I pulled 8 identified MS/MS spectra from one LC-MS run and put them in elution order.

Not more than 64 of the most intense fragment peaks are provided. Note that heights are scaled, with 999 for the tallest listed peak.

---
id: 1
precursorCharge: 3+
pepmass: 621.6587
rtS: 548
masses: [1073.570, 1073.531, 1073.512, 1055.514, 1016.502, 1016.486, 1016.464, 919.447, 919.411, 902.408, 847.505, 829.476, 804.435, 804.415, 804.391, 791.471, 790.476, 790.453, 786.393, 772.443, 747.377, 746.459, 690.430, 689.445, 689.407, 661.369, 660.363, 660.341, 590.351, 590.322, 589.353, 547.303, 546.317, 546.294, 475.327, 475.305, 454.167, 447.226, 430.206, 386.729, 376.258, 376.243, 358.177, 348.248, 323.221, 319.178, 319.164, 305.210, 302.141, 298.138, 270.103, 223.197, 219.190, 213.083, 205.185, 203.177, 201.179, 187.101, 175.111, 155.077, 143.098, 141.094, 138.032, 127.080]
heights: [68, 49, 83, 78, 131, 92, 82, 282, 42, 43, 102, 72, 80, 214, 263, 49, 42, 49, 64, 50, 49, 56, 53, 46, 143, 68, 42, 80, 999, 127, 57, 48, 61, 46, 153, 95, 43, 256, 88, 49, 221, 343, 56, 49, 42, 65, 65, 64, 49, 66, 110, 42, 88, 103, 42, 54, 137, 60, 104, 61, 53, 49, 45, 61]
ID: [iTRAQ8plex]-AVDVTGPDGSNVQGSR
P(correct): 0.99
Runners-up: n/a
Theoretical neutral mass: 1861.9437 Da
Bonds covered: 13 of 15
Order not shown by the fragments: G14-R16
Peak identities: 302.141 y3-NH3, 305.210 tag ion, 319.178 y3, 376.243 b1, 430.206 y4-NH3, 447.226 y4, 475.327 b2, 546.294 y5, 590.351 b3, 660.341 y6, 689.407 b4, 747.377 y7, 772.443 b5-H2O, 786.393 y8-H2O, 790.453 b5, 804.391 y8, 829.476 b6-H2O, 902.408 y9-NH3, 919.411 y9, 1016.486 y10, 1073.512 y11

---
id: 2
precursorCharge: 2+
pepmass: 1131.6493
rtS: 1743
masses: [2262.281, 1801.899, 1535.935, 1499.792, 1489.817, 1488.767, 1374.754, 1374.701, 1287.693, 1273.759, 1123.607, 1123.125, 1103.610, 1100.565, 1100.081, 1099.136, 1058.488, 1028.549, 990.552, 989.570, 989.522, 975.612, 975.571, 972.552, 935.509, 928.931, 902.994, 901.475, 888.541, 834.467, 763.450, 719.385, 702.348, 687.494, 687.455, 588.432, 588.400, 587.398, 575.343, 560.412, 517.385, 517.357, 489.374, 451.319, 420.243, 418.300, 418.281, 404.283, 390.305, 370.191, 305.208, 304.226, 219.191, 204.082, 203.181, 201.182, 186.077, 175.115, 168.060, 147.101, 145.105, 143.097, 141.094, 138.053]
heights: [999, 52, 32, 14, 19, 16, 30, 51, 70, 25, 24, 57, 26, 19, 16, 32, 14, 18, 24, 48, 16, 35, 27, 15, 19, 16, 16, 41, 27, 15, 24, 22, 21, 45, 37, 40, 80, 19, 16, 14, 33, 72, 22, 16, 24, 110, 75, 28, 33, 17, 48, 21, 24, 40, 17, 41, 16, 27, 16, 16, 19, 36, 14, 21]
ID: [iTRAQ8plex]-IVAVSNSPSNPETFQIVR
P(correct): 0.90
Runners-up: n/a
Theoretical neutral mass: 2261.2322 Da
Bonds covered: 8 of 17
Order not shown by the fragments: V4-S5, P8-N10, P11-E12, T13-R18
Peak identities: 390.305 a1, 418.300 b1, 489.374 a2, 517.357 b2, 560.412 a3, 588.400 b3, 763.450 y6, 888.541 b6, 975.571 b7, 989.522 y8, 1123.125 precursor-NH3++, 1287.693 y11, 1374.701 y12, 1488.767 y13, 1499.792 b12

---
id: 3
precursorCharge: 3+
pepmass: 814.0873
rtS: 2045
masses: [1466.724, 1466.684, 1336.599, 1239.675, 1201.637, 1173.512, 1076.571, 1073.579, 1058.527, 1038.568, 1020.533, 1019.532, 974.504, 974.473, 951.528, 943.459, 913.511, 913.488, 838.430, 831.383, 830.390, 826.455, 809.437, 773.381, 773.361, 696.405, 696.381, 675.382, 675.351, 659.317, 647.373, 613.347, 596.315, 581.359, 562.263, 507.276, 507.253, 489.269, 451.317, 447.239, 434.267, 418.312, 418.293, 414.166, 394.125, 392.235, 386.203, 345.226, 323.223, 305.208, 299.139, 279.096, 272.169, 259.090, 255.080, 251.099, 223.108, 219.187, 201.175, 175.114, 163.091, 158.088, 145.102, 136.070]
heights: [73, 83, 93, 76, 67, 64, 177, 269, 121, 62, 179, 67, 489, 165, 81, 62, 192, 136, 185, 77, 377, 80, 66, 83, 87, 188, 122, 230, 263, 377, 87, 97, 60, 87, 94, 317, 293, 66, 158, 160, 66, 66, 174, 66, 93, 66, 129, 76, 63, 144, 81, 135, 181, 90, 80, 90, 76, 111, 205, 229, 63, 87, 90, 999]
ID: [iTRAQ8plex]-SDPAYLSYYYSNVNLNPR
P(correct): 0.90
Runners-up: n/a
Theoretical neutral mass: 2439.2013 Da
Bonds covered: 7 of 17
Order not shown by the fragments: S1-D2, P3-A4, L6-Y10, N12-V13, N14-N16, P17-R18
Peak identities: 272.169 y2, 489.269 b2-H2O, 507.276 b2, 596.315 y5-NH3, 613.347 y5, 647.373 a4, 675.351 b4, 809.437 y7-NH3, 826.455 y7, 838.430 b5, 913.488 y8, 1020.533 b7-H2O, 1058.527 y9-H2O

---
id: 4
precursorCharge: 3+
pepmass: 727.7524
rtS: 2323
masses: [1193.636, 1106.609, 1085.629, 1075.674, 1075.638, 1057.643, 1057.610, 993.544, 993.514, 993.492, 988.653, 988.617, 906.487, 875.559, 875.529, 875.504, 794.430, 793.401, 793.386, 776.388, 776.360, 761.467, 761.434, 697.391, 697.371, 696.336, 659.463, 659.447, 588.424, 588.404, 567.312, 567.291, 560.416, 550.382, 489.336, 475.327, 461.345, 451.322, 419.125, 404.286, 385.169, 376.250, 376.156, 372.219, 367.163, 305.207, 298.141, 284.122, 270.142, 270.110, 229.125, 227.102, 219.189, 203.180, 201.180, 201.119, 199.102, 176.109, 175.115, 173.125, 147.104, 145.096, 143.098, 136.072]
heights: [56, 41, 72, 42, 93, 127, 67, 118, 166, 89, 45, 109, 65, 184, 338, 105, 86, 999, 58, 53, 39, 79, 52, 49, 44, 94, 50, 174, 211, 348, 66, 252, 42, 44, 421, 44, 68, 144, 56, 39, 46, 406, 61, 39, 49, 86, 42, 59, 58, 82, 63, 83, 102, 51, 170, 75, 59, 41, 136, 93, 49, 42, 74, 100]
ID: [iTRAQ8plex]-ALVATDLSISIPEGTYAR
P(correct): 0.99
Runners-up: n/a
Theoretical neutral mass: 2180.1996 Da
Bonds covered: 11 of 17
Order not shown by the fragments: T5-D6, S10-I11, G14-R18
Peak identities: 229.125 y2-NH3, 376.250 b1, 461.345 a2, 489.336 b2, 560.416 a3, 567.291 y5, 588.404 b3, 659.447 b4, 696.336 y6, 776.360 y7-NH3, 793.386 y7, 875.504 b6, 988.617 b7, 993.492 y9, 1057.610 b8-H2O, 1075.638 b8, 1193.636 y11

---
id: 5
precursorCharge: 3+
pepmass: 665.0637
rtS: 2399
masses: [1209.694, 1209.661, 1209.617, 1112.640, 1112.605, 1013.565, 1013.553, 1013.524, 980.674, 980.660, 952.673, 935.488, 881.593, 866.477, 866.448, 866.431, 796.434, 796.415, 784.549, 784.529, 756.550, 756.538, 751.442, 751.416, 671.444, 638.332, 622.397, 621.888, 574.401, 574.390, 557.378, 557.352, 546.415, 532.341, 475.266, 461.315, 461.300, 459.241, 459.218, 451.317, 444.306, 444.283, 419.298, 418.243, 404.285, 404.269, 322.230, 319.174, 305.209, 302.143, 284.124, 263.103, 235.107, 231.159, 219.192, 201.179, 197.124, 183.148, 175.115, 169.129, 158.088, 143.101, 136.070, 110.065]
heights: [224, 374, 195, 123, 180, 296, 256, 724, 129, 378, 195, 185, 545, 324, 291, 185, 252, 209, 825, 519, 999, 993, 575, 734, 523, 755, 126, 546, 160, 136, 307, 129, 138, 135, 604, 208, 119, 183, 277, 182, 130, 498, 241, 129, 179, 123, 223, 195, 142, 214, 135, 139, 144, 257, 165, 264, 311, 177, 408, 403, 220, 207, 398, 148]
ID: [iTRAQ8plex]-RIPIPVFDLYGVGSR
P(correct): 0.99
Runners-up: n/a
Theoretical neutral mass: 1992.1463 Da
Bonds covered: 12 of 14
Order not shown by the fragments: G13-R15
Peak identities: 231.159 b1++, 302.143 y3-NH3, 319.174 y3, 418.243 y4, 461.315 b1, 475.266 y5, 546.415 a2, 557.378 b2-NH3, 574.401 b2, 621.888 b8++, 638.332 y6, 671.444 b3, 751.416 y7, 751.442 b10-NH3++, 784.529 b4, 866.431 y8, 881.593 b5, 980.660 b6, 1013.524 y9, 1209.617 y11

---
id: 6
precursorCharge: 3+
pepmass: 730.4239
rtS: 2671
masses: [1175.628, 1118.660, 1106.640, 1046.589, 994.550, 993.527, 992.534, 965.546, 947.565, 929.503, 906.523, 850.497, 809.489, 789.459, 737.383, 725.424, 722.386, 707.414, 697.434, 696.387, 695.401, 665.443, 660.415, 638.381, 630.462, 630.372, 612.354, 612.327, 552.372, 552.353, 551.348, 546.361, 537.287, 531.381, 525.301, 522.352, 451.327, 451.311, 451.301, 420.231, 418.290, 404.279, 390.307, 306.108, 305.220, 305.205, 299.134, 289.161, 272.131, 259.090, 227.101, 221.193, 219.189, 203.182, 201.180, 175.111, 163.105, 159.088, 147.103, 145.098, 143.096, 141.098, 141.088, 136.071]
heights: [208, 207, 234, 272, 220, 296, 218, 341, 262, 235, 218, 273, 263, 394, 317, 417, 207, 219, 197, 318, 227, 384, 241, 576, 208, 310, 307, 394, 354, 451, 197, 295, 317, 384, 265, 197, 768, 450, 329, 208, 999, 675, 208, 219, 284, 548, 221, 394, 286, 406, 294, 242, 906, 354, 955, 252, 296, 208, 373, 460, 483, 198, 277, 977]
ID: [iTRAQ8plex]-VFSPEEISAM[Oxidation]ILTK[iTRAQ8plex]
P(correct): 0.90
Runners-up: n/a
Theoretical neutral mass: 2188.2275 Da
Bonds covered: 7 of 13
Order not shown by the fragments: P4-E6, I7-I11
Peak identities: 404.279 b1, 451.311 y1, 551.348 b2, 552.372 y2, 638.381 b3, 665.443 y3, 993.527 b6, 1175.628 b8-H2O

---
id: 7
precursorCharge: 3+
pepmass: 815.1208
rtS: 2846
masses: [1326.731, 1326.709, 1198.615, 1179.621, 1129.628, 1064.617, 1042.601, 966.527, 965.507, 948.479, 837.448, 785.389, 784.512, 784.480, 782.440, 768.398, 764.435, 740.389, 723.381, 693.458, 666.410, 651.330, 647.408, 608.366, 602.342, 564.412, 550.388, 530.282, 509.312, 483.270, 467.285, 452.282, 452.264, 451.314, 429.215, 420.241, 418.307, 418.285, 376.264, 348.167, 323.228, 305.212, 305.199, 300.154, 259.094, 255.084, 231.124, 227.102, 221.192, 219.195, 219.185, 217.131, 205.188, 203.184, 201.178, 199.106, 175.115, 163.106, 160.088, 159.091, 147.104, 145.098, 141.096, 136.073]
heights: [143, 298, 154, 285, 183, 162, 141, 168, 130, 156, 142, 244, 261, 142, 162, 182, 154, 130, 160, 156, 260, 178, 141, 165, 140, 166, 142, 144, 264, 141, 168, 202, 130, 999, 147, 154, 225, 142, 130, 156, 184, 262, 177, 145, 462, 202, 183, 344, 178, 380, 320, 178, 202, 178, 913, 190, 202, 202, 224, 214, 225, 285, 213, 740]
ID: [iTRAQ8plex]-FGVDNQVDFYAVSFVK[iTRAQ8plex]
P(correct): 0.99
Runners-up: n/a
Theoretical neutral mass: 2442.3045 Da
Bonds covered: 8 of 15
Order not shown by the fragments: D4-N5, V7-V12, S13-F14
Peak identities: 136.073 imm(Y), 305.212 tag ion, 451.314 y1, 452.282 b1, 509.312 b2, 550.388 y2, 608.366 b3, 784.480 y4, 837.448 b5, 948.479 b6-NH3, 965.507 b6

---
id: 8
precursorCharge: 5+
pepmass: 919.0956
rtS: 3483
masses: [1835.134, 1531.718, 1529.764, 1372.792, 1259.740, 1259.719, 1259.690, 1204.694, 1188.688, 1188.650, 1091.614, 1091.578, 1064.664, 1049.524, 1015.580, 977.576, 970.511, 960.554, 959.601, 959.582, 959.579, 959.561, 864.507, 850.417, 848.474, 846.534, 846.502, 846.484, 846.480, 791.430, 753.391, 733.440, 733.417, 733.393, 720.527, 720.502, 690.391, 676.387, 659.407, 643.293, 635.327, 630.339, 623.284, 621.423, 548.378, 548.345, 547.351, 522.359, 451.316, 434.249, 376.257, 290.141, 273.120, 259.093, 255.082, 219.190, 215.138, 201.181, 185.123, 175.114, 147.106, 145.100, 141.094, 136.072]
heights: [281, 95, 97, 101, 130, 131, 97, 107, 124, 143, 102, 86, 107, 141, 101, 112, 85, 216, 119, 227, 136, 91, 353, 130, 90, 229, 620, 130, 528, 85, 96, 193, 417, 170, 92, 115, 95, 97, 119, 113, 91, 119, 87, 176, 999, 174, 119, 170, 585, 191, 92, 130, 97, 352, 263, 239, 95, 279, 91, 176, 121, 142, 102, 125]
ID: [iTRAQ8plex]-ELADLIGGDALALADLDNYHPEDGMILANTTSIGMQPK[iTRAQ8plex]
P(correct): 0.90
Runners-up: n/a
Theoretical neutral mass: 4590.3447 Da
Bonds covered: 10 of 37
Order not shown by the fragments: L2-D4, G7-D9, L11-S32, G34-Q36
Peak identities: 434.249 b1, 451.316 y1, 548.378 y2, 659.407 y3-NH3, 733.393 b4, 846.484 b5, 864.507 y5, 959.579 b6, 960.554 y6-NH3, 977.576 y6, 1188.650 b9, 1259.690 b10

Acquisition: Origin (species): Arachis hypogaea. Sample conditions: run type: fraction series; material: shell; extract: high-pH reversed-phase peptide fraction; itraq channels: mixed treatment conditions. Peptides were produced with trypsin as the protease. The mass spectrometer was TripleTOF 5600.